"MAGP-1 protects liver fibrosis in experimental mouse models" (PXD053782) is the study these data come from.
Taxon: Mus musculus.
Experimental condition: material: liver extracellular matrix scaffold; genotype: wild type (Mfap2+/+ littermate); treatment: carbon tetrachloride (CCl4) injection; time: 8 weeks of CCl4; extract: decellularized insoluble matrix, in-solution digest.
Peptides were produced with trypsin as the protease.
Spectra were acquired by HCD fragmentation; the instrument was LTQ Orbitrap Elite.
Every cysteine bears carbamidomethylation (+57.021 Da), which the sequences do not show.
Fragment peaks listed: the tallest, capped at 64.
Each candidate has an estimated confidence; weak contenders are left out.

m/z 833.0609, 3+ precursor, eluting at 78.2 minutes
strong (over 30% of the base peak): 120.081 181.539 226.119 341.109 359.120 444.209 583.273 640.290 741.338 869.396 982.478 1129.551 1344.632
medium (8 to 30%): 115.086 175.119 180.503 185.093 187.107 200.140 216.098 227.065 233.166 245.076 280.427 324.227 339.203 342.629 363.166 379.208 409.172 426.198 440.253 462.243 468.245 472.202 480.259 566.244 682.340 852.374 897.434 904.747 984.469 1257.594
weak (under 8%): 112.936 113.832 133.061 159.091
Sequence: EDNIPQLEDVSQFLQTCTGFR - 99%
PTMs: only the fixed ones
Chemical formula: C107H165N29O38S
Monoisotopic mass: 2496.1591 Da
Error: +0.7 ppm
Matched intensity: 82%
Cleavages seen: 13 of 20
From protein: Phenylalanine-4-hydroxylase (Pah, P16331)
Observed mass: 2496.161 Da
Residues whose order the peaks leave open: E1-D2, P5-V10, G19-F20
Fragment ions:
immonium F	120.081
y1	175.119
int. VS	187.107
int. SQ	216.098
int. PQ	226.119
b2-H2O	227.065
b2	245.076
int. IPQ	339.203
b3-H2O	341.109
b3	359.120
int. SQF	363.166
y3	379.208
y7-H2O^2	426.198
a4	444.209
y4-H2O	462.243
int. PQLE	468.245
b4	472.202
y4	480.259
int. PQLED	583.273
y5	640.290
int. PQLEDV	682.340
y6	741.338
y7-NH3	852.374
y7	869.396
y8	982.478
y9	1129.551
y10	1257.594
y11	1344.632